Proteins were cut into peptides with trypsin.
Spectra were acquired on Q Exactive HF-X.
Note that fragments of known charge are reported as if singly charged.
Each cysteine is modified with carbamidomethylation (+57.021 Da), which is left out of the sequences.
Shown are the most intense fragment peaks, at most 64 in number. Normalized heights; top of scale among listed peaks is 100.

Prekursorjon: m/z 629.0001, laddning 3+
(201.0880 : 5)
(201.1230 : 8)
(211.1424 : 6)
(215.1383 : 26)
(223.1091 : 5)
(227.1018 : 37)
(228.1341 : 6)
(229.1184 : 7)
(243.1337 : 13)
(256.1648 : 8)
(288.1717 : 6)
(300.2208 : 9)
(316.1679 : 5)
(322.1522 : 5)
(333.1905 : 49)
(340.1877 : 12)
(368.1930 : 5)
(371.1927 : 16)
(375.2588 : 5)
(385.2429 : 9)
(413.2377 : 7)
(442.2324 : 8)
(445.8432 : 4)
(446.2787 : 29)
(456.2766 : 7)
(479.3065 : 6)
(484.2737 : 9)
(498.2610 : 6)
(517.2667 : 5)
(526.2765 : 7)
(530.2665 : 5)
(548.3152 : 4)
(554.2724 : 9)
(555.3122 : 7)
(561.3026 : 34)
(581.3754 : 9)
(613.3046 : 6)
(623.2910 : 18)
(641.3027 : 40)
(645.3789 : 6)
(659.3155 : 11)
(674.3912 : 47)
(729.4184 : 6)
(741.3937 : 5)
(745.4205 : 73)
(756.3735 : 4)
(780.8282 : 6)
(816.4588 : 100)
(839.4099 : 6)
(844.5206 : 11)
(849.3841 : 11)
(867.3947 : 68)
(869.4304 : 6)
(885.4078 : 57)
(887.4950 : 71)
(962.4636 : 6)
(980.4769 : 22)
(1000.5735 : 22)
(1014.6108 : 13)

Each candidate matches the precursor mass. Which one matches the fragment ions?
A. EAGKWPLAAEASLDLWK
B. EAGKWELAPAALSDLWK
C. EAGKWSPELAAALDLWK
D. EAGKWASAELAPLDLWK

Final answer: C, EAGKWSPELAAALDLWK. Per candidate, the matched b and y ions number 5 for A, 4 for B, 12 for C and 5 for D.

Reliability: 99%
Peak labels: y2 (333.1905), y3 (446.2787), y4 (561.3026), y5 (674.3912), y6 (745.4205), y7 (816.4588), y8 (887.4950), y9 (1000.5735), b2 (201.0880), b6 (659.3155), b7 (756.3735), b8 (885.4078), y2-NH3 (316.1679), y13-H2O++ (741.3937), b4-H2O (368.1930), b5-H2O (554.2724), b6-H2O (641.3027), b8-H2O (867.3947), b9-H2O (980.4769), int(LD-CO) (201.1230), int(EL-CO) (215.1383), int(PE) (227.1018), int(LD) (229.1184), int(EL) (243.1337), int(LAA) (256.1648), int(PEL) (340.1877), int(AALD) (371.1927), int(ALDL) (413.2377)